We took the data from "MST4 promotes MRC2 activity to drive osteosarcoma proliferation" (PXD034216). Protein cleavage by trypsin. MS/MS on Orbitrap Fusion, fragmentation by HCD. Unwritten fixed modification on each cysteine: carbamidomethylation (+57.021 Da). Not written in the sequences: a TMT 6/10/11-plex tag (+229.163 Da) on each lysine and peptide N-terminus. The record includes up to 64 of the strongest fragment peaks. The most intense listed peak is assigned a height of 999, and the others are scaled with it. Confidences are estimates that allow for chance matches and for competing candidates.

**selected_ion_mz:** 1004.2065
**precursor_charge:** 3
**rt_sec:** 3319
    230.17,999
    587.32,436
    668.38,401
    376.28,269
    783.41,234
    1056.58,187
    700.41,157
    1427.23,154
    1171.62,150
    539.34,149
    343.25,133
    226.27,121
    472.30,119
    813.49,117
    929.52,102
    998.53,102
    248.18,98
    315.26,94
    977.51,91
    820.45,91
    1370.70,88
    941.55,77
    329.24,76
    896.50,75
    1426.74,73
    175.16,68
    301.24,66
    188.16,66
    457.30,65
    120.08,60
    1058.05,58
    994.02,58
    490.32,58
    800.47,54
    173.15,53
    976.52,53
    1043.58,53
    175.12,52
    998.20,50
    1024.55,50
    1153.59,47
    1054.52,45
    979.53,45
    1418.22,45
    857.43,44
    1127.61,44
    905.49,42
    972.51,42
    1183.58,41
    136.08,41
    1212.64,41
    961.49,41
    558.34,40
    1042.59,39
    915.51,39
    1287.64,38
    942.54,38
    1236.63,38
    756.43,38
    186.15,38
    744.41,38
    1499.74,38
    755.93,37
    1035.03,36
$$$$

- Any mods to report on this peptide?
  No modifications to list.

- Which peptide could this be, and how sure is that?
  VQTLEELEELGKEECFQNK
Conf.: secure, 99%

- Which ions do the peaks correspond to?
  120.08 → immonium F
230.17 → intact tag
301.24 → a1
329.24 → b1
376.28 → y1
457.30 → b2
490.32 → y2
558.34 → b3
800.47 → b5
929.52 → b6
998.20 → parent-H2O+++
998.53 → parent-NH3+++
1042.59 → b7
1043.58 → b14++
1054.52 → y6
1183.58 → y7